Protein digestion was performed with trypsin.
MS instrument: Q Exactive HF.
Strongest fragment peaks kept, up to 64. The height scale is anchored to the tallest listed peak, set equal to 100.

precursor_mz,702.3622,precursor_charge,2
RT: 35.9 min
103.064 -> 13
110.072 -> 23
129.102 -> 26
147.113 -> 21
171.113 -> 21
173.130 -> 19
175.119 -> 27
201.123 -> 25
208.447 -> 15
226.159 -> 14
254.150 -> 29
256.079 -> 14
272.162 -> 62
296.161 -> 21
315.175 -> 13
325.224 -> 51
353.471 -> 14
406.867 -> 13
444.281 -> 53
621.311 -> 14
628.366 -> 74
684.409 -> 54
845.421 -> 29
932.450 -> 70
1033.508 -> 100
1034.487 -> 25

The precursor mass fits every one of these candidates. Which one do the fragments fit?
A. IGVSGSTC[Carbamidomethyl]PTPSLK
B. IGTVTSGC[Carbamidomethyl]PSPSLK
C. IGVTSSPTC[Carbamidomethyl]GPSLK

It's B: IGTVTSGC[Carbamidomethyl]PSPSLK. Ion matches (b and y): 3 for A, 8 for B and 4 for C.

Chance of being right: 0.99
Peak labels: 129.102 [y1-H2O+]; 147.113 [y1+]; 171.113 [b2+]; 173.130 [int(TV-CO)]; 201.123 [int(TV)]; 254.150 [b3-H2O+]; 272.162 [b3+]; 444.281 [y4+]; 628.366 [y6+]; 845.421 [y8+]; 932.450 [y9+]; 1033.508 [y10+]